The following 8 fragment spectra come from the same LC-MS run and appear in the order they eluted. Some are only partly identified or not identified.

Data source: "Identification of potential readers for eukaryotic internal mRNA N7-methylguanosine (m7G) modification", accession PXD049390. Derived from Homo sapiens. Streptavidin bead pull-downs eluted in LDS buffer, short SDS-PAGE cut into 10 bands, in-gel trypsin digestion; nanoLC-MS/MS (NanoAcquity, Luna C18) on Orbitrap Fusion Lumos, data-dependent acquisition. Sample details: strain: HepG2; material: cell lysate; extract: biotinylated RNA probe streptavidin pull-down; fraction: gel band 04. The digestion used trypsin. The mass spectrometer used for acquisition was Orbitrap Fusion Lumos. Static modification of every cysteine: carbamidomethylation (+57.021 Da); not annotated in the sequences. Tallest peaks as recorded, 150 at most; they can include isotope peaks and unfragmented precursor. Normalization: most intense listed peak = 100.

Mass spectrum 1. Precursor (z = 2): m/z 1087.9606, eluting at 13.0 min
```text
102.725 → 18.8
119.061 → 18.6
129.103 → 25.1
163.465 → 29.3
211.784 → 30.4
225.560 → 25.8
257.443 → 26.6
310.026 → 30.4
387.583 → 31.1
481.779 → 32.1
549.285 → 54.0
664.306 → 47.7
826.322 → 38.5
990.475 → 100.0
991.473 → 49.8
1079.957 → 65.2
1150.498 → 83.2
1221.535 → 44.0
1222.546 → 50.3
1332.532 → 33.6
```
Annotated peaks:
* 549.285 = y4
* 664.306 = y5 +D
* 990.475 = y8 +PTQ
* 1150.498 = y9 +C
* 1221.535 = y10 +A
* 826.322 = b6
* 129.103 = y1-H2O
* 991.473 = y8 M+1
* 1222.546 = y10 M+1
Top hit: KENCMYQACPTQDCNKK
Confidence in the match: 90%
Theoretical neutral mass: 2173.9013 Da; Matched intensity: 59%

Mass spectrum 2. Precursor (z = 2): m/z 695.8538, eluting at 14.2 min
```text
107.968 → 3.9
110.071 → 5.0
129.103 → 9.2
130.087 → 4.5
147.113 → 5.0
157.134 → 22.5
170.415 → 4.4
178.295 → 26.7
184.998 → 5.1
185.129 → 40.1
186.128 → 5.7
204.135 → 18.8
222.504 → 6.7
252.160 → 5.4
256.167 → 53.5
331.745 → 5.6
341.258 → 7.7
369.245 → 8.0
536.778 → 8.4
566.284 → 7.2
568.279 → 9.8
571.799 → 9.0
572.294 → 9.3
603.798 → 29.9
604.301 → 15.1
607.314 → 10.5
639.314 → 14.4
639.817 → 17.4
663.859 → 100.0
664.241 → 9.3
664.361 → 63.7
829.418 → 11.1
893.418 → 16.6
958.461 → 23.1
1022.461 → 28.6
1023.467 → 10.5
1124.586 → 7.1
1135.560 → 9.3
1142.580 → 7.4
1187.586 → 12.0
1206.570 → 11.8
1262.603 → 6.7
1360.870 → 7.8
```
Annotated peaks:
* 147.113 = y1 +K
* 204.135 = y2 +G
* 893.418 = y7
* 1022.461 = y8 +E
* 1135.560 = y9 +L
* 568.279 = y9^2+
* 1206.570 = y10 +A
* 603.798 = y10^2+
* 639.314 = y11^2+ +A
* 185.129 = b2 +LA
* 256.167 = b3 +A
* 1187.586 = b10
* 129.103 = y1-H2O
* 130.087 = y1-NH3
* 829.418 = y7-CH4SO
* 958.461 = y8-CH4SO
* 1142.580 = y10-CH4SO
* 571.799 = y10-CH4SO^2+
* 607.314 = y11-CH4SO^2+
* 157.134 = a2
* 663.859 = precursor-CH4SO^2+
* 604.301 = y10^2+ M+1
* 639.817 = y11^2+ M+1
* 664.361 = precursor-CH4SO^2+ M+1
* 1023.467 = y8 M+1
Top hit: LAALEEQRM[+15.9949]EGK
Confidence in the match: 99%
Theoretical neutral mass: 1389.6922 Da; Matched intensity: 80%

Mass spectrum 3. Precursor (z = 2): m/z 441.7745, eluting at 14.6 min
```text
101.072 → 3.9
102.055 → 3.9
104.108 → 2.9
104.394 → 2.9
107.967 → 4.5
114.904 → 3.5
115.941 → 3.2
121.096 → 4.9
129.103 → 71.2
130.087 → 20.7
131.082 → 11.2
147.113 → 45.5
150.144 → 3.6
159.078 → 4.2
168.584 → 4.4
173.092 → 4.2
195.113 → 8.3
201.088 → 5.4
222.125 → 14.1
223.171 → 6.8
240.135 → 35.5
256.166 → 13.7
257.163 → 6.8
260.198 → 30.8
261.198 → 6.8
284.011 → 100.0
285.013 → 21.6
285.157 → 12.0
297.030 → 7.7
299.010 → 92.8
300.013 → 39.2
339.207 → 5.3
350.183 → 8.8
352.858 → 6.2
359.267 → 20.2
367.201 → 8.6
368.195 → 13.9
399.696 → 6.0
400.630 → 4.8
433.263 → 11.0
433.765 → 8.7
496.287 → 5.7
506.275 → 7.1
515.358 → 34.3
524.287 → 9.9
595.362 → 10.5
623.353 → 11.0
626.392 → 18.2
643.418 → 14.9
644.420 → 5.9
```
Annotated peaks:
* 147.113 = y1 +K
* 260.198 = y2 +L
* 359.267 = y3 +V
* 515.358 = y5 +GV
* 643.418 = y6 +Q
* 240.135 = b2 +[-17.0265]-QK
* 368.195 = b3 +Q
* 524.287 = b5 +GV
* 623.353 = b6 +V
* 129.103 = y1-H2O
* 130.087 = y1-NH3
* 626.392 = y6-NH3
* 222.125 = b2-H2O
* 350.183 = b3-H2O
* 506.275 = b5-H2O
* 496.287 = a5
* 595.362 = a6
* 433.263 = precursor-NH3^2+
* 256.166 = int GVV
* 257.163 = int KQ
* 285.157 = int QGV
* 101.072 = immonium Q
* 433.765 = precursor-NH3^2+ M+1
* 644.420 = y6 M+1
Top hit: [-17.0265]-QKQGVVLK
Confidence in the match: 99%
Theoretical neutral mass: 881.5335 Da; Matched intensity: 54%

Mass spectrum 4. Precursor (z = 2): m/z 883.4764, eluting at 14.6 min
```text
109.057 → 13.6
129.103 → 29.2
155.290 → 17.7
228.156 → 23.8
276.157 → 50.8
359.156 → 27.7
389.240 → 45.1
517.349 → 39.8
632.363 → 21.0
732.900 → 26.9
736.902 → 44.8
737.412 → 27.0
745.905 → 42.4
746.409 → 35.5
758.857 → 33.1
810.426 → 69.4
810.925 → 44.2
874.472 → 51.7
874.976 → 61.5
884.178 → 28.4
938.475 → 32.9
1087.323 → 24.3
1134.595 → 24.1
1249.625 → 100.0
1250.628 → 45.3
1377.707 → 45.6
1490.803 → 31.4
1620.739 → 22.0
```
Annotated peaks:
* 276.157 = y2 +EK
* 389.240 = y3 +L
* 632.363 = y5 +DK
* 359.156 = b4
* 938.475 = b9
* 1134.595 = b11 +PV
* 1249.625 = b12 +D
* 1377.707 = b13 +K
* 1490.803 = b14 +L
* 745.905 = b14^2+
* 129.103 = y1-H2O
* 736.902 = b14-H2O^2+
* 874.472 = precursor-H2O^2+
* 874.976 = precursor-NH3^2+
* 746.409 = b14^2+ M+1
* 1250.628 = b12 M+1
Top hit: ASAETPRPQPVDKLEK
Confidence in the match: 90%
Theoretical neutral mass: 1764.9370 Da; Matched intensity: 65%

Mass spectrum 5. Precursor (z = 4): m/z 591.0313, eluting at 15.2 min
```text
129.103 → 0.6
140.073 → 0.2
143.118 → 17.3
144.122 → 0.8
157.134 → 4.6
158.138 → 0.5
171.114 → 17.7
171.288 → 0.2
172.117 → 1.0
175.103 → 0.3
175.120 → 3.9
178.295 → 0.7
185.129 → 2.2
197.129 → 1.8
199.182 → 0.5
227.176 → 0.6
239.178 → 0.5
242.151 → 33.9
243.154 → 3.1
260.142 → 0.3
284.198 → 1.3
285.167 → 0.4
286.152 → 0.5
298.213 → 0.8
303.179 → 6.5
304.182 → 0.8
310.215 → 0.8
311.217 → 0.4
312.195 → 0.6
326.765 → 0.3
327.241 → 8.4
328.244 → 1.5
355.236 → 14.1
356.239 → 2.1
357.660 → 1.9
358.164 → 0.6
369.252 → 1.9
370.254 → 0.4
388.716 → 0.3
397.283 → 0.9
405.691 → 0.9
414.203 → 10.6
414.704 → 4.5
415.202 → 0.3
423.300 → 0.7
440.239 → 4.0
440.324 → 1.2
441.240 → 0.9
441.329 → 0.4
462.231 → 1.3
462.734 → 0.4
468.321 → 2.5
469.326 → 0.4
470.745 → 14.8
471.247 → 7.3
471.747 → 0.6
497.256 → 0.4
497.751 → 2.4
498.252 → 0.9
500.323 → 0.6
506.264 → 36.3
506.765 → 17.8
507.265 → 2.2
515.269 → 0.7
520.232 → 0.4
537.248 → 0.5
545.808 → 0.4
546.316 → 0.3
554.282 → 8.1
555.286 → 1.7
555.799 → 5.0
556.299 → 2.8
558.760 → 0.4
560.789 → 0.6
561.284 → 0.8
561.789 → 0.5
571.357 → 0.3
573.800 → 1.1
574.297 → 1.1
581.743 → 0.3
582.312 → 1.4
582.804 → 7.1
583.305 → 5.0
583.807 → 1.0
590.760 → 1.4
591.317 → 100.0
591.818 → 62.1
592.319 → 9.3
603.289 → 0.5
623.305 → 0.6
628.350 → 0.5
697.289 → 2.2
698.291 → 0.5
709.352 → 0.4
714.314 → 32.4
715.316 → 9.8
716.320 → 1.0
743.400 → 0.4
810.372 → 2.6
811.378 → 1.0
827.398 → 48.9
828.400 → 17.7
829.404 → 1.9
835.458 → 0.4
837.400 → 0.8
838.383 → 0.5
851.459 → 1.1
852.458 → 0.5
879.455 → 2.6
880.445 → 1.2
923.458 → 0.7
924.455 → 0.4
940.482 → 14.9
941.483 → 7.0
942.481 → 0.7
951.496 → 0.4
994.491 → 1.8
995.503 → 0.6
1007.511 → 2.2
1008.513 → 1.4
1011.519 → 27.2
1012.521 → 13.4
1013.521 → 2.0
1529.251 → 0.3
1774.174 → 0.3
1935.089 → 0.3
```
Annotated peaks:
* 175.120 = y1 +R
* 827.398 = b8
* 940.482 = b9 +I
* 1011.519 = b10 +A
* 603.289 = y6-NH3
* 810.372 = b8-NH3
* 923.458 = b9-NH3
* 994.491 = b10-NH3
* 811.378 = b8-NH3 M+1
* 828.400 = b8 M+1
* 829.404 = b8 M+2
* 924.455 = b9-NH3 M+1
* 941.483 = b9 M+1
* 942.481 = b9 M+2
* 995.503 = b10-NH3 M+1
* 1012.521 = b10 M+1
* 1013.521 = b10 M+2
Top hit: QQEAVAAEIATEEEAGNM[+15.9949]AAVGR
Confidence in the match: 60%
Not ruled out: other (confidence 40%)
Looks chimeric with: AVAILCNHQR, charge 2, m/z 591.31; its peaks: b2 171.114, b3 242.151, y2 303.179, b4 355.236, y3 440.239, b5 468.321, y4 554.282, b6 628.350, y5 714.314, b8 879.455, b9 1007.511

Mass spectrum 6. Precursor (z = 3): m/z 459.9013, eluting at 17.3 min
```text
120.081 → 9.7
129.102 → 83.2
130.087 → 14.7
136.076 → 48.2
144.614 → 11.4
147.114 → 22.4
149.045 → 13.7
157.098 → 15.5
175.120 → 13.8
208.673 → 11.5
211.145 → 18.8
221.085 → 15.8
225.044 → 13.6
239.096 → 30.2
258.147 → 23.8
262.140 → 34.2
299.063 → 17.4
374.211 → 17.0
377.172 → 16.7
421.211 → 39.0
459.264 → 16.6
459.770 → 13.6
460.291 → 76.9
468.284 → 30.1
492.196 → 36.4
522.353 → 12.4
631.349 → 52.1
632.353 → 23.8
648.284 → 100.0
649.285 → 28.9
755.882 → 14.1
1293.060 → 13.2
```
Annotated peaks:
* 147.114 = y1 +K
* 262.140 = y2 +D
* 377.172 = y3 +D
* 492.196 = y4 +D
* 648.284 = y6 +GV
* 258.147 = b2 +KE
* 468.284 = b4 +PL
* 631.349 = b5 +Y
* 129.102 = y1-H2O
* 130.087 = y1-NH3
* 157.098 = int VG
* 211.145 = int PL
* 374.211 = int PLY
* 136.076 = immonium Y
* 632.353 = b5 M+1
* 649.285 = y6 M+1
Top hit: KEPLYVGVDDDK
Confidence in the match: 99%
Theoretical neutral mass: 1376.6824 Da; Matched intensity: 64%

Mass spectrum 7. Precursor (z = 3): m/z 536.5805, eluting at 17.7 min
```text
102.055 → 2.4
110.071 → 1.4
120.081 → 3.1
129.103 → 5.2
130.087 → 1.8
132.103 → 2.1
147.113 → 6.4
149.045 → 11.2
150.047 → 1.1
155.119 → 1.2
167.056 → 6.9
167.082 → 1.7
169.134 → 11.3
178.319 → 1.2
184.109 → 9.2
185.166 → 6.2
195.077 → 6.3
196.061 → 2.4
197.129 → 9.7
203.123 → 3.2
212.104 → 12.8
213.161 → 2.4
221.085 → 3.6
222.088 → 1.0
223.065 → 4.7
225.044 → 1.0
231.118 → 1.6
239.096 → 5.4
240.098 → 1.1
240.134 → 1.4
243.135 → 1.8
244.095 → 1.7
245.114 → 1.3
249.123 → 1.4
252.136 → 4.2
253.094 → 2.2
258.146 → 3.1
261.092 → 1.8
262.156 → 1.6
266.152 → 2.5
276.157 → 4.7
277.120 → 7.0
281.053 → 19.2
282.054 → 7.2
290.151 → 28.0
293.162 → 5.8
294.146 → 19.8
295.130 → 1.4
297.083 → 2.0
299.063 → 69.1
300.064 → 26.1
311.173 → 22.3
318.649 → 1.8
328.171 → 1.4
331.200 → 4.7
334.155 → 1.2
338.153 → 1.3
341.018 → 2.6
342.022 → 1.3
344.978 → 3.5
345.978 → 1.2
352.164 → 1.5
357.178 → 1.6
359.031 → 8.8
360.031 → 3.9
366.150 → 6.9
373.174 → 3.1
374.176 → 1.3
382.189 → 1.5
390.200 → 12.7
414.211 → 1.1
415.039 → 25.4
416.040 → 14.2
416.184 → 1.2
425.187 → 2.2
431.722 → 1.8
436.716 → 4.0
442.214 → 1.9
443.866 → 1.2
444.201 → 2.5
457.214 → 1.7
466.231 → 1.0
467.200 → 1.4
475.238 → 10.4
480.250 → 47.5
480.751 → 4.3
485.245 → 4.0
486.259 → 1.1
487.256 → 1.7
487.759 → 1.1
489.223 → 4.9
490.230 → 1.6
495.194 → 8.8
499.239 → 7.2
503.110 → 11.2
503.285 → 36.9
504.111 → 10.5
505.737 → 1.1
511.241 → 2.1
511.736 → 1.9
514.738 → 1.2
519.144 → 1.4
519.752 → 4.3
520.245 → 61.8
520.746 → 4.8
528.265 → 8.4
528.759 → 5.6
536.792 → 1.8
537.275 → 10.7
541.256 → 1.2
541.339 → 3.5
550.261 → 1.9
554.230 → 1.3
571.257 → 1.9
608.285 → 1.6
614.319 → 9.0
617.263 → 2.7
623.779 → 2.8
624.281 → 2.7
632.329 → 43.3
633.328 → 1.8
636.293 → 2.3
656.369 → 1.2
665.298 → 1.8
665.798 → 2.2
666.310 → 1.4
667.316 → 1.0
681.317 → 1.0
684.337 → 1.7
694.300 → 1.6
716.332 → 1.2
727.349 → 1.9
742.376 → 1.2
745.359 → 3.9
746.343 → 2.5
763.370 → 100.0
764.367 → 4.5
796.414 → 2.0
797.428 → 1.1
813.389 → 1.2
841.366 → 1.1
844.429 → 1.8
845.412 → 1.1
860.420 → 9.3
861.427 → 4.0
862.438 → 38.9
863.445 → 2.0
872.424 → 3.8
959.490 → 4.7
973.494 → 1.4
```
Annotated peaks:
* 132.103 = y1 +I
* 681.317 = y6
* 253.094 = b2 +HD
* 352.164 = b3 +V
* 489.223 = b4 +H
* 245.114 = b4^2+
* 636.293 = b5 +F
* 318.649 = b5^2+
* 514.738 = b9^2+
* 550.261 = b10^2+ +A
* 623.779 = b11^2+ +M[+15.9949]
* 243.135 = y2-H2O
* 334.155 = b3-H2O
* 505.737 = b9-H2O^2+
* 541.256 = b10-H2O^2+
* 665.298 = b12-H2O^2+
* 102.055 = immonium E
* 110.071 = immonium H
* 120.081 = immonium F
* 490.230 = b4 M+1
* 624.281 = b11^2+ M+1
* 665.798 = b12-H2O^2+ M+1
Top hit: HDVHFPGHTAM[+15.9949]TEI
Confidence in the match: 90%
Theoretical neutral mass: 1606.7198 Da; Matched intensity: 4%
Looks chimeric with: NPVMELNEK, charge 2, m/z 537.27; its peaks: y1 147.113, b2 212.104, y2 276.157, b3 311.173, y3 390.200, b4 442.214, y4 503.285, b5 571.257, y5 632.329, y6 763.370, y7 862.438, y8 959.490

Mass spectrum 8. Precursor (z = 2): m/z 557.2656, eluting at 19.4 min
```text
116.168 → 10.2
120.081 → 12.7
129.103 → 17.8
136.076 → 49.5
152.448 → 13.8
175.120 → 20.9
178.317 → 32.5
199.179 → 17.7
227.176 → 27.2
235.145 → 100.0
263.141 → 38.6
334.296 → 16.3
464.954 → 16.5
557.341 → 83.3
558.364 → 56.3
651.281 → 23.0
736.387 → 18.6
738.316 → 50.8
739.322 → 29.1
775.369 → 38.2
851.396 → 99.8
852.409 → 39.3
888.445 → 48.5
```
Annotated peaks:
* 175.120 = y1 +R
* 651.281 = y5
* 738.316 = y6 +S
* 851.396 = y7 +L
* 263.141 = b2 +YV
* 235.145 = a2
* 136.076 = immonium Y
* 739.322 = y6 M+1
Top hit: YVLSMSEER
Confidence in the match: 99%
Theoretical neutral mass: 1112.5172 Da; Matched intensity: 48%